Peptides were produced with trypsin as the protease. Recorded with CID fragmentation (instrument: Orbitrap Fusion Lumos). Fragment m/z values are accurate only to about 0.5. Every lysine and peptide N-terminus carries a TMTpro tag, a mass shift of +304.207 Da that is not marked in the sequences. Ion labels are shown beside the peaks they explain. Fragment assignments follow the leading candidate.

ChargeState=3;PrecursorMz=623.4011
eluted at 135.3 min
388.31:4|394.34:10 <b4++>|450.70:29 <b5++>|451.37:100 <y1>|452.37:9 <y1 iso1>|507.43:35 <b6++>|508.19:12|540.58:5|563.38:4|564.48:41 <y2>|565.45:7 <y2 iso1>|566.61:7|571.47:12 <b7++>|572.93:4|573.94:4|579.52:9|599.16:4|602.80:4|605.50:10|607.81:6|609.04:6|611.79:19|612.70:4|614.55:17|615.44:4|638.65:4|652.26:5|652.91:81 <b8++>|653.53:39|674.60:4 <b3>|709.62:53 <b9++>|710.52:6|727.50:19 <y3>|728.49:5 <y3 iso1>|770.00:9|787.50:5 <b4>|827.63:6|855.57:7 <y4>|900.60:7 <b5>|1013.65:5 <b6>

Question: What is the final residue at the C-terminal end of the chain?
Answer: Lysine (K).

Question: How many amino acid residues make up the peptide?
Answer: Number of residues: 10.

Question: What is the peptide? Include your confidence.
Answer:
- QIQLLLQYLK (0.99)

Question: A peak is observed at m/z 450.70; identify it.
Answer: At m/z 450.70: b5++, corresponding to the first 5 residues (QIQLL), charge 2+.